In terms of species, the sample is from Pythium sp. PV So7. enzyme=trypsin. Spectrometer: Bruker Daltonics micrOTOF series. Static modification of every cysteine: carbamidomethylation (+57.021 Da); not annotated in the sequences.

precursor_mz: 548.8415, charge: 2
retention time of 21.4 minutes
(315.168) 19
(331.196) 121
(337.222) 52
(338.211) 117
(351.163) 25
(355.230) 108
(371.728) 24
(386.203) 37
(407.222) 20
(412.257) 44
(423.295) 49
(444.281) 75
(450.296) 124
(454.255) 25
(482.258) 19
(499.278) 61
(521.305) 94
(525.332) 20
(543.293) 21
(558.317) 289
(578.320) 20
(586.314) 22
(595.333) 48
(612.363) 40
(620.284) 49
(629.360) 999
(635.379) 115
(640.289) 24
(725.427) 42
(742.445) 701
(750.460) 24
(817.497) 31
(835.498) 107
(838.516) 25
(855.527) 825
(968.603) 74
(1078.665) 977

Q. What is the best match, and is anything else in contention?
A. QLLLANISPK
Probability: 99%

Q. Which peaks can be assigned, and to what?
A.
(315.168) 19 int. NIS
(331.196) 121 y3
(337.222) 52 b3-H2O
(338.211) 117 b3-NH3
(351.163) 25 ?
(355.230) 108 b3
(371.728) 24 y7++
(386.203) 37 int. ANIS
(407.222) 20 ?
(412.257) 44 int. LLAN
(423.295) 49 ?
(444.281) 75 y4
(450.296) 124 ?
(454.255) 25 ?
(482.258) 19 ?
(499.278) 61 ?
(521.305) 94 ?
(525.332) 20 ?
(543.293) 21 ?
(558.317) 289 y5
(578.320) 20 ?
(586.314) 22 ?
(595.333) 48 ?
(612.363) 40 ?
(620.284) 49 ?
(629.360) 999 y6
(635.379) 115 b6-H2O
(640.289) 24 ?
(725.427) 42 y7-NH3
(742.445) 701 y7
(750.460) 24 ?
(817.497) 31 ?
(835.498) 107 b8-H2O
(838.516) 25 ?
(855.527) 825 y8
(968.603) 74 y9
(1078.665) 977 ?

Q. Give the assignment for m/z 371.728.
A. m/z 371.728 is labelled y7++, which refers to the last 7 residues (LANISPK), charge 2+.

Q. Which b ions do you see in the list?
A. b3.